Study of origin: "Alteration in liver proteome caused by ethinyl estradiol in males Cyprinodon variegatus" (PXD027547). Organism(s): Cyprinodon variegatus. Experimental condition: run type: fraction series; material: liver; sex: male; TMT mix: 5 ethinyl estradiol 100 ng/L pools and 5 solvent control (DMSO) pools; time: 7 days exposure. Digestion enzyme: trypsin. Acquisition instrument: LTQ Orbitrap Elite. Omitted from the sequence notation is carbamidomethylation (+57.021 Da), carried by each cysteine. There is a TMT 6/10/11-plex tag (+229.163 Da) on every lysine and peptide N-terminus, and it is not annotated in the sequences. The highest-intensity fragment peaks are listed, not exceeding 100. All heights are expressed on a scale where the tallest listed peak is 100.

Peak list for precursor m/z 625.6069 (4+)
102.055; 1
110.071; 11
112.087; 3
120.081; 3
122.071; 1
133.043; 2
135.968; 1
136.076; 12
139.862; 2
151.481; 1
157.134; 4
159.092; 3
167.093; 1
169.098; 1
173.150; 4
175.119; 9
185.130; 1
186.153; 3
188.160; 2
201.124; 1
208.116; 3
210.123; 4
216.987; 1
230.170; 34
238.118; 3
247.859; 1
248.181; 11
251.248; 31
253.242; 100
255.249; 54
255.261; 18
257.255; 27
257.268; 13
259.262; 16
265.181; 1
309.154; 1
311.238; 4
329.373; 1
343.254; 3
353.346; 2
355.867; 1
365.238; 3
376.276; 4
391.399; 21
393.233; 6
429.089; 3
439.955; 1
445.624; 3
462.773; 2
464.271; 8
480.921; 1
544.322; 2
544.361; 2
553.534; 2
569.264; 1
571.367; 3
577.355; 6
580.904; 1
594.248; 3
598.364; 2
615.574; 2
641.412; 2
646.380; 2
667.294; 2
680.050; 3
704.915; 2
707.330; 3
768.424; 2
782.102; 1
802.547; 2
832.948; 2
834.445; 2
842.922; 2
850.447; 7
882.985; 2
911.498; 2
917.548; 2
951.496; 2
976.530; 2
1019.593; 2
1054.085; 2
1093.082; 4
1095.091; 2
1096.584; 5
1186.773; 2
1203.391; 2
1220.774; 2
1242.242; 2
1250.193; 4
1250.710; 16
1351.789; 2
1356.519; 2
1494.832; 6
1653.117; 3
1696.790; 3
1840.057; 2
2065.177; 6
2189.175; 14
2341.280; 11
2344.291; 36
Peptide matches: {"YALTGDEVKKICMQR": "90%"}
Chemical formula: C101[13C]12H190N25[15N]3O30S2; Error: +1.1 ppm; Share of listed intensity explained: 16%; Cleavages seen: 9 of 14; From protein: 40S ribosomal protein S4 (A0A3Q2CY09); Position in protein: 54-68; Measured neutral mass: 2498.398 Da; Residues the ladder does not order: E7-K10, C12-Q14
Assignments: y1 = 175.119 | y4 = 594.248 | y5 = 707.330 | y10²⁺ = 882.985 | y11²⁺ = 911.498 | y14²⁺ = 1054.085 | b1 = 393.233 | b2 = 464.271 | b3 = 577.355 | b6 = 850.447 | b10³⁺ = 598.364 | a1 = 365.238 | immonium E = 102.055 | immonium R-NH3 = 112.087 | immonium C(cam) = 133.043 | immonium Y = 136.076 | whole tag = 230.170